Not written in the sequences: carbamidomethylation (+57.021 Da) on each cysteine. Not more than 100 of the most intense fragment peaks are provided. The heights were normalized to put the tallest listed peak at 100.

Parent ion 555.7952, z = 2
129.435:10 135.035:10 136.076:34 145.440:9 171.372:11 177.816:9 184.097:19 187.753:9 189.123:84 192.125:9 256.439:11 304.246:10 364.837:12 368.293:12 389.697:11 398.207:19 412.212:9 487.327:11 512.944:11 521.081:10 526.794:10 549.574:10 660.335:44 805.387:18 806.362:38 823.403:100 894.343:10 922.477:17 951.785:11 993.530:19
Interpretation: LGK[Succinyl]FNYVAV
Posterior probability: 40%
Neutral mass: 1109.576 Da
Interpreted peaks: immonium Y at 136.076 | y2 at 189.123 | b5 at 660.335 | b6-H2O at 805.387 | b6-NH3 at 806.362 | b6 at 823.403 | b7 at 922.477

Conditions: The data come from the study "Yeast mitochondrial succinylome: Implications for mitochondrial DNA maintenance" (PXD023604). Sample: Saccharomyces cerevisiae. The study maps lysine succinylation of proteins in purified mitochondria of Saccharomyces cerevisiae. Mitoplasts from wild type and an LSC1 deletion strain (succinyl-CoA ligase subunit) were analysed in biological triplicates, with anti-succinyllysine enrichment and a protein background aliquot. Sample conditions: material: mitochondria (mitoplasts); genotype: wild type; extract: anti-succinyllysine enrichment. Cleaved with trypsin. Setup: LTQ Orbitrap Elite, HCD.